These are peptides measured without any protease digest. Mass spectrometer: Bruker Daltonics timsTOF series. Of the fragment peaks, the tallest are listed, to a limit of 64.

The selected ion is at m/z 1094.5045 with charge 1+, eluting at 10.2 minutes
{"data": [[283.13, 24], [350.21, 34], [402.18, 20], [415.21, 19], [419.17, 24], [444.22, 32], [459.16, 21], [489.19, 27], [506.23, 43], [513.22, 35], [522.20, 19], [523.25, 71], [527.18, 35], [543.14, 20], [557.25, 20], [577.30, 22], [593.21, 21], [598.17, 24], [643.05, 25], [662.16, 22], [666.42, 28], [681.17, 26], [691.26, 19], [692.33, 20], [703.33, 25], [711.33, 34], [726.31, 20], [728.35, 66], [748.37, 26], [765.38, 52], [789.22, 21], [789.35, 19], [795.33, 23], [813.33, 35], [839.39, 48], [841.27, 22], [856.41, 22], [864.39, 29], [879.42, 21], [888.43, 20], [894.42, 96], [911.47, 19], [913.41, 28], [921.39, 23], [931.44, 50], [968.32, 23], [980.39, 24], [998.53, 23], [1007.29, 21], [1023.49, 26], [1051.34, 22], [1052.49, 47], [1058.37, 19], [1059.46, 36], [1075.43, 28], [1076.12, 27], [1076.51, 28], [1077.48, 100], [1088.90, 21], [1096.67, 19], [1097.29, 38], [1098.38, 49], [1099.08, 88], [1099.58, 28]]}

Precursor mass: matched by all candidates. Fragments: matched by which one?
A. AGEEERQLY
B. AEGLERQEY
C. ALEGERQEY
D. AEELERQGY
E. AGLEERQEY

Result: D, AEELERQGY.

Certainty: 0.99
Annotation:
- prec-NH3, 1077.48
- y7, 894.42
- y4, 523.25
- b6, 728.35
- y6, 765.38
- b7-NH3, 839.39
- y4-NH3, 506.23
- b6-NH3, 711.33
- b8, 913.41
- prec-H2O, 1076.51
- y6-NH3, 748.37
- y8, 1023.49
- b7, 856.41